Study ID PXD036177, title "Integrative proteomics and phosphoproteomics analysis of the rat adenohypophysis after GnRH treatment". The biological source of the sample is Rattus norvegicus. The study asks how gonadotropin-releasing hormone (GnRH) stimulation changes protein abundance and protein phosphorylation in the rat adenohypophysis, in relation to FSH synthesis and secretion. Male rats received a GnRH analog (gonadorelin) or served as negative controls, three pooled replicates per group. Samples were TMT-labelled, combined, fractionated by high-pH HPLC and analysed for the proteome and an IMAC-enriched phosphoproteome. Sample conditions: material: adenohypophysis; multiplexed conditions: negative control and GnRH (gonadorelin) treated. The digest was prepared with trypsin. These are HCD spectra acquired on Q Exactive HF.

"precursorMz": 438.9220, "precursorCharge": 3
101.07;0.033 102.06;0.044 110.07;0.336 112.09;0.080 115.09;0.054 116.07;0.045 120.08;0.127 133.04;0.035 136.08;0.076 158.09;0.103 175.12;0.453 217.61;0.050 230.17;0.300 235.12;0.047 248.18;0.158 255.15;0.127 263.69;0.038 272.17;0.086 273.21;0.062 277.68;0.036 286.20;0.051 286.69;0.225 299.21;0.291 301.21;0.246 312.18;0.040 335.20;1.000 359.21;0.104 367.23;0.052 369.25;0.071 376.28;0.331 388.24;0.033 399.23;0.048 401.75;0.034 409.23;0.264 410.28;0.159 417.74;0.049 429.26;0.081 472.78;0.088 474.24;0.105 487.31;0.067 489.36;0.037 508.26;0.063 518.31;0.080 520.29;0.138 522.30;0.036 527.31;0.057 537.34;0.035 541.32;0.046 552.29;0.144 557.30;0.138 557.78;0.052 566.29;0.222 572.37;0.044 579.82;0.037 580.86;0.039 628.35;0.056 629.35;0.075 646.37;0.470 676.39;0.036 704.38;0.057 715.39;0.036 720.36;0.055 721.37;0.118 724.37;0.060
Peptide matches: {"[+229.1629]-RPAN[+0.9840]QFVPR": "98%"}
Formula: C56[13C]4H96N17[15N]O15 | Monoisotopic mass: 1313.7407 Da | Precursor mass error: +2.6 ppm | Share of listed intensity explained: 39% | Bond coverage: 5 of 8 | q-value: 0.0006 | Source protein: Casein kinase II subunit beta (Csnk2b, P67874) | Position in protein: 178-186 | Order taken from the database: R1-A3, F6-V7
Identified fragments: {"imm. Q": 101.07, "imm. R-NH3": 112.09, "imm. F": 120.08, "y(1)-NH3+": 158.09, "y(1)+": 175.12, "intact tag": 230.17, "y(2)-NH3+": 255.15, "y(2)+": 272.17, "b(3)++": 277.68, "b(4)++": 335.20, "b(5)++": 399.23, "y(4)+": 518.31, "b(7)++": 522.30, "y(5)-NH3+": 629.35, "y(5)+": 646.37}